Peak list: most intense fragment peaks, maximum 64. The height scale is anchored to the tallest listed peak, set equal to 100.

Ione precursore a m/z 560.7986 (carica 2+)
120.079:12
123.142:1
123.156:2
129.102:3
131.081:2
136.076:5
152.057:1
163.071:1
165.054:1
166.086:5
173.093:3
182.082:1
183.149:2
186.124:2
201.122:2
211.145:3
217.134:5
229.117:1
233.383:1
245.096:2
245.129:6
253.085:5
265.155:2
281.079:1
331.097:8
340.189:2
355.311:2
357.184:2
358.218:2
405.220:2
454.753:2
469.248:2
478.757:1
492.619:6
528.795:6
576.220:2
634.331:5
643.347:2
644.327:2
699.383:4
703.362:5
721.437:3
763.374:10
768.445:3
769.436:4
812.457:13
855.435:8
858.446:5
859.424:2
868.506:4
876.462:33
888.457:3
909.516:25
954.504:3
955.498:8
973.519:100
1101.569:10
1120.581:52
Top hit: FPLERPKSM[Oxidation] 0.75; else PFLERPQSF 0.25
Measured neutral mass: 1119.583 Da
Ion assignments (best match): 120.08 [imm F]; 183.15 [int. PL-CO]; 211.15 [int. PL]; 217.13 [a_2]; 245.13 [b_2]; 253.09 [y_2]; 340.19 [int. PLE]; 358.22 [b_3]; 469.25 [b_4-H2O]; 528.80 [parent-CH4SO(2+)]; 634.33 [y_5]; 643.35 [b_5]; 699.38 [y_6-CH4SO]; 721.44 [int. PLERPK]; 763.37 [y_6]; 858.45 [y_7-H2O]; 859.42 [y_7-NH3]; 868.51 [b_7]; 876.46 [y_7]; 909.52 [y_8-CH4SO]; 955.50 [y_8-H2O]; 973.52 [y_8]; 1120.58 [parent]

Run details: Source species: Homo sapiens. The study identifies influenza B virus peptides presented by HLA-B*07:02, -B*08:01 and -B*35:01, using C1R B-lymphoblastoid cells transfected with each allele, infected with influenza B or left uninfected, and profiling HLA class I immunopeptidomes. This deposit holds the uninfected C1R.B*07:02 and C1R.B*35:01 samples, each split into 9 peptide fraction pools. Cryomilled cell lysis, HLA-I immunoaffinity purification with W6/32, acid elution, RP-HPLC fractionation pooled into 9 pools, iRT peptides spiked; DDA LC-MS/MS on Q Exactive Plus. Enzyme field: none; sample not digested.